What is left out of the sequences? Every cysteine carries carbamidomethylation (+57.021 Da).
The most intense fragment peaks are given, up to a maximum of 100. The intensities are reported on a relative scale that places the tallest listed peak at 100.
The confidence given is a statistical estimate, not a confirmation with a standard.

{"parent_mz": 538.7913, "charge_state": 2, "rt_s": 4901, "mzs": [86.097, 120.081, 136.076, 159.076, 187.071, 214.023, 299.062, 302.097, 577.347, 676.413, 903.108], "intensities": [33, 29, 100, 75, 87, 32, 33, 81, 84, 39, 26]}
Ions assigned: 577.347 -> y5 | 676.413 -> y6 +V | 187.071 -> b2 +DA | 302.097 -> b3 +D | 159.076 -> a2 | 86.097 -> imm. L/I | 120.081 -> imm. F
Ranking:
1. DADVVLAFAR	90%
Elemental formula: C48H77N13O15; Precursor error: +1.7 ppm; Backbone bonds with an ion: 4 of 9; Order not fixed by the main ion series: D1-A2, L6-R10

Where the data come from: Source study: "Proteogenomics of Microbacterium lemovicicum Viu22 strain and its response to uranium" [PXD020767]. Biological source: Microbacterium sp. LEw-1055. Proteolysis: trypsin. For these measurements the instrument was Q Exactive HF.